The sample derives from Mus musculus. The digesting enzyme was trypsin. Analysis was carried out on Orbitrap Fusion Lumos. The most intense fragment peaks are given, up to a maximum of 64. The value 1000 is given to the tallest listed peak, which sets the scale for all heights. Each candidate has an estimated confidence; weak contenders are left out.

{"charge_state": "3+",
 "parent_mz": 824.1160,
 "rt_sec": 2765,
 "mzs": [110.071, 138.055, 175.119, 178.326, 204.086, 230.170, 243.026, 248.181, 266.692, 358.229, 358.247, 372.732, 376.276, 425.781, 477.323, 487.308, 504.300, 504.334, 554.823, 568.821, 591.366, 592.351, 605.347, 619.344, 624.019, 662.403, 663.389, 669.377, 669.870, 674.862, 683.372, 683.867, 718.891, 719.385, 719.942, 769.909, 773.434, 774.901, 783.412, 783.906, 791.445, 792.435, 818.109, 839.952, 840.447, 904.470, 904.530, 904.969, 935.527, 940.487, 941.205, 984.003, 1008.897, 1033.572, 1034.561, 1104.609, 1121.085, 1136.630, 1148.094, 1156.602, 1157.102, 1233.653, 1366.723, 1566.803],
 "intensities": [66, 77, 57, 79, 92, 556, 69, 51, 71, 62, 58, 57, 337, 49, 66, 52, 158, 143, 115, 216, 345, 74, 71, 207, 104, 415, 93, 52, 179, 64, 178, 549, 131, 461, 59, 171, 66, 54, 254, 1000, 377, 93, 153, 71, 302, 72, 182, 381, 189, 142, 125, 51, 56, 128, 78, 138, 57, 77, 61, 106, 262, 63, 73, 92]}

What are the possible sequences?
#1 [TMT6plex]-QK[TMT6plex]YEETQ[Deamidated]AELEASQK[TMT6plex] (confidence 99%)

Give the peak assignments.
y1 +K[TMT6plex] = 376.276, y2 +Q = 504.334, y3 +S = 591.366, y4 +A = 662.403, y5 +E = 791.445, y6 +L = 904.530, y7 +E = 1033.572, y8 +A = 1104.609, y9 +Q[Deamidated] = 1233.653, b1 +[TMT6plex]-Q = 358.229, b2(2+) +K[TMT6plex] = 358.247, b4(2+) +YE = 504.300, b5 +E = 1136.630, b5(2+) = 568.821, b6(2+) +T = 619.344, b7 +Q[Deamidated] = 1366.723, b7(2+) = 683.867, b8(2+) +A = 719.385, b9 +E = 1566.803, b9(2+) = 783.906, b10(2+) +L = 840.447, b11(2+) +E = 904.969, b12(2+) +A = 940.487, b13(2+) +S = 984.003, y2-NH3 = 487.308, y5-H2O = 773.434, b7-H2O(2+) = 674.862, b9-H2O(2+) = 774.901, prec-H2O(3+) = 818.109, cleaved tag = 230.170